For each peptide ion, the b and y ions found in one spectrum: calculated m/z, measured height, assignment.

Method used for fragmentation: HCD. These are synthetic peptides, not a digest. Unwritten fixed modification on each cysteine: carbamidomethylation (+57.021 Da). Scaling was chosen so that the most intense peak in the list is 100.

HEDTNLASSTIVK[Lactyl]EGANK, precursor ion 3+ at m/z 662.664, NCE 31
• 131.081, 1 (y2++)
• 147.113, 38 (y1)
• 195.111, 2 (y4++)
• 261.156, 11 (y2)
• 267.109, 13 (b2)
• 299.117, 2 (b5++)
• 332.193, 5 (y3)
• 355.659, 35 (b6++)
• 359.690, 5 (y6++)
• 382.136, 8 (b3)
• 389.214, 40 (y4)
• 391.177, 63 (b7++)
• 409.224, 34 (y7++)
• 434.693, 29 (b8++)
• 483.183, 3 (b4)
• 516.290, 15 (y9++)
• 518.257, 49 (y5)
• 585.275, 8 (b11++)
• 597.226, 85 (b5)
• 710.310, 70 (b6)
• 718.373, 60 (y6)
• 734.868, 3 (b13++)
• 781.348, 44 (b7)
• 817.441, 100 (y7)
• 868.380, 15 (b8)
• 930.525, 26 (y8)
• 955.412, 7 (b9)
• 1031.573, 12 (y9)
• 1056.459, 6 (b10)
• 1118.605, 6 (y10)
• 1169.543, 4 (b11)
• 1205.637, 18 (y11)
• 1268.612, 8 (b12)
• 1276.674, 5 (y12)
• 1597.770, 3 (b14)

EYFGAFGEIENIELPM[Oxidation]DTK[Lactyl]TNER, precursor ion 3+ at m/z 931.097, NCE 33
• 175.119, 11 (y1)
• 293.113, 14 (b2)
• 304.162, 4 (y2)
• 410.712, 1 (y6++)
• 418.204, 8 (y3)
• 440.182, 2 (b3)
• 497.203, 2 (b4)
• 519.252, 20 (y4)
• 541.743, 2 (y8++)
• 568.240, 9 (b5)
• 590.269, 95 (y9++)
• 646.811, 11 (y10++)
• 715.309, 7 (b6)
• 719.368, 15 (y5)
• 772.330, 5 (b7)
• 820.416, 31 (y6)
• 901.373, 15 (b8)
• 935.443, 41 (y7)
• 1014.457, 9 (b9)
• 1082.478, 13 (y8)
• 1143.499, 8 (b10)
• 1179.531, 100 (y9)
• 1257.542, 12 (b11)
• 1292.615, 14 (y10)
• 1370.626, 5 (b12)
• 1421.658, 12 (y11)
• 1499.669, 2 (b13)
• 1648.785, 1 (y13)

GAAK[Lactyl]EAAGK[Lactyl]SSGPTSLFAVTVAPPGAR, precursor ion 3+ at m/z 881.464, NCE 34
• 129.066, 1 (b2)
• 175.119, 8 (y1)
• 200.103, 3 (b3)
• 246.156, 1 (y2)
• 249.145, 2 (y5++)
• 303.178, 1 (y3)
• 334.198, 1 (y7++)
• 400.219, 11 (b4)
• 497.283, 100 (y5)
• 508.256, 1 (b10++)
• 529.262, 10 (b5)
• 568.320, 65 (y6)
• 580.283, 1 (b12++)
• 600.299, 12 (b6)
• 667.389, 30 (y7)
• 671.336, 17 (b7)
• 679.333, 1 (b14++)
• 722.849, 1 (b15++)
• 728.357, 4 (b8)
• 768.436, 54 (y8)
• 779.391, 1 (b16++)
• 852.926, 1 (b17++)
• 867.505, 27 (y9)
• 888.444, 1 (b18++)
• 928.473, 14 (b9)
• 938.542, 23 (y10)
• 1015.505, 4 (b10)
• 1085.610, 20 (y11)
• 1102.537, 3 (b11)
• 1159.559, 5 (b12)
• 1198.694, 2 (y12)
• 1285.726, 2 (y13)
• 1357.659, 2 (b14)
• 1386.774, 1 (y14)
• 1444.691, 2 (b15)
• 1483.827, 1 (y15)
• 1557.776, 3 (b16)
• 1627.880, 1 (y17)
• 1704.844, 1 (b17)
• 1714.912, 1 (y18)
• 1775.881, 1 (b18)

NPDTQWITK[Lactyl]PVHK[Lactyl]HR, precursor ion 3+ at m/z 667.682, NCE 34
• 175.119, 20 (y1)
• 212.103, 14 (b2)
• 312.178, 12 (y2)
• 325.180, 9 (y4++)
• 327.130, 6 (b3)
• 423.241, 23 (y6++)
• 428.178, 6 (b4)
• 512.294, 13 (y3)
• 523.299, 14 (y7++)
• 556.236, 10 (b5)
• 573.823, 25 (y8++)
• 630.365, 23 (y9++)
• 649.353, 23 (y4)
• 723.404, 24 (y10++)
• 742.315, 2 (b6)
• 748.421, 8 (y5)
• 787.434, 2 (y11++)
• 837.957, 7 (y12++)
• 845.474, 100 (y6)
• 855.400, 1 (b7)
• 895.471, 6 (y13++)
• 943.997, 2 (y14++)
• 1045.590, 12 (y7)
• 1146.638, 29 (y8)
• 1259.722, 8 (y9)
• 1445.801, 3 (y10)

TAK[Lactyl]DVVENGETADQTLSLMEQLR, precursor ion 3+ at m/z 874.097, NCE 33
• 173.092, 8 (b2)
• 175.119, 18 (y1)
• 187.108, 1 (b3++)
• 288.203, 10 (y2)
• 373.208, 18 (b3)
• 416.262, 17 (y3)
• 465.232, 1 (b8++)
• 488.235, 26 (b4)
• 493.743, 2 (b9++)
• 545.304, 26 (y4)
• 558.264, 1 (b10++)
• 587.304, 26 (b5)
• 608.788, 1 (b11++)
• 676.345, 48 (y5)
• 686.372, 17 (b6)
• 789.429, 33 (y6)
• 815.415, 8 (b7)
• 846.417, 1 (y15++)
• 876.461, 100 (y7)
• 929.457, 3 (b8)
• 986.479, 5 (b9)
• 989.545, 48 (y8)
• 1090.593, 37 (y9)
• 1115.521, 4 (b10)
• 1216.569, 2 (b11)
• 1218.651, 14 (y10)
• 1287.606, 1 (b12)
• 1333.678, 16 (y11)
• 1402.633, 2 (b13)
• 1404.715, 7 (y12)
• 1505.763, 6 (y13)